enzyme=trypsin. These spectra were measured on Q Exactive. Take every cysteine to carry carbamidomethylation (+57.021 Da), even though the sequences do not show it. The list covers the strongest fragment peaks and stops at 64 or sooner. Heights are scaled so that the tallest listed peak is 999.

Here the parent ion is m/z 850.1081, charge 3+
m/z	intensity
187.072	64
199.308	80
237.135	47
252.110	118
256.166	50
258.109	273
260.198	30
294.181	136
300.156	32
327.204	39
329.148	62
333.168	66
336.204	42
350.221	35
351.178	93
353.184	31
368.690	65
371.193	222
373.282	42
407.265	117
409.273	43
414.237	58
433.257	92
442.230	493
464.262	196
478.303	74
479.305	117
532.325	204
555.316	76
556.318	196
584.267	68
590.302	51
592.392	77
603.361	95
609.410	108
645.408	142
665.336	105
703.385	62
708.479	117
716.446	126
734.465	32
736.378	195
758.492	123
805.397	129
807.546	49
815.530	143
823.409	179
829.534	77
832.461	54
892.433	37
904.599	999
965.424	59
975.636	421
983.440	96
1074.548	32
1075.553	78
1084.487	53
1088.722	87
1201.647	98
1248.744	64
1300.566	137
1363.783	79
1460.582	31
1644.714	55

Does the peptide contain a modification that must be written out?
Yes, the peptide bears deamidation on N12.

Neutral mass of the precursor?
With 1.00728 as the proton mass, (m/z − 1.00728) × 3 = 2547.302 Da.

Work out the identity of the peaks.
mz,ion
904.599,y8
975.636,y9
532.325,internal-PVVHV
464.262,b4
736.378,b7
823.409,b8
645.408,internal-PVVHVI
1300.566,b12
805.397,b8-H2O
252.110,b2
708.479,y6
609.410,y5
665.336,b6
983.440,b9
351.178,b3
433.257,internal-PVVH
1088.722,y10
1363.783,y12
584.267,b11-H2O^2
368.690,b7^2
1248.744,y11
965.424,b9-H2O
414.237,internal-NVIS
1644.714,b15
1084.487,b10
807.546,y7
237.135,internal-VH
373.282,y3
336.204,internal-VVH
327.204,internal-NVI
350.221,internal-HVI
1460.582,b13
260.198,y2

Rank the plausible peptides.
HNVISNASCTTN[+0.9840]CLAPVVHVILK, confident, 99%

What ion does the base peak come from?
At m/z 904.599 the ion is y8, which denotes the last 8 residues (PVVHVILK), charge 1+.

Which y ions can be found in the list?
y2, y3, y5, y6, y7, y8, y9, y10, y11 and y12.